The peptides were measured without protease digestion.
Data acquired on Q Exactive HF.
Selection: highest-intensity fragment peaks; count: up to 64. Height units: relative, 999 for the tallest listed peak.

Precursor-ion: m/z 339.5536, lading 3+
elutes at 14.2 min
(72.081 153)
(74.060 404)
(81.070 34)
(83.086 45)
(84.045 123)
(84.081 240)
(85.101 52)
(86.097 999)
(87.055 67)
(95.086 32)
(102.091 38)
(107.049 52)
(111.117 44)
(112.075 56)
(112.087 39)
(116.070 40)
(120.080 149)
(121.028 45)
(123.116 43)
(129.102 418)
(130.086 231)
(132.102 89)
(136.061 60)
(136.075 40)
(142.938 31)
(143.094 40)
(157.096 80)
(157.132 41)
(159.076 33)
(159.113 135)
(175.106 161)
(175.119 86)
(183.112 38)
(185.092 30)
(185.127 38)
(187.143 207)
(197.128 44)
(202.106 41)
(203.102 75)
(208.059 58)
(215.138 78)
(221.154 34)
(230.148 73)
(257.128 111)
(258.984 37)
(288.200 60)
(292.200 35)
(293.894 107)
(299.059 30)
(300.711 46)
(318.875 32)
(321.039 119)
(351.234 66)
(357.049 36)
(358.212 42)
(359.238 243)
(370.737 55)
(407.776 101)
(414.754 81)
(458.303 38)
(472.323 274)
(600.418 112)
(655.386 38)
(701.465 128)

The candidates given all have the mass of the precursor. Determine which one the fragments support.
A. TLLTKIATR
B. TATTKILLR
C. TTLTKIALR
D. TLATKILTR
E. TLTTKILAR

C (TTLTKIALR). Count the b and y ions that match: 3 for A, 3 for B, 11 for C, 3 for D and 9 for E.

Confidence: very strong, 99%
Peak annotations:
mz,ion
175.12,y1
288.20,y2
359.24,y3
472.32,y4
600.42,y5
300.71,y5(2+)
701.47,y6
351.23,y6(2+)
407.78,y7(2+)
458.30,y8(2+)
203.10,b2
292.20,y5-NH3(2+)
185.09,b2-H2O
74.06,a1
175.11,a2
157.13,internal-IA-CO
185.13,internal-IA
187.14,internal-TL-CO
197.13,internal-TL-H2O
215.14,internal-TL
230.15,internal-TK
84.08,immonium K-NH3
86.10,immonium L/I
112.09,immonium R-NH3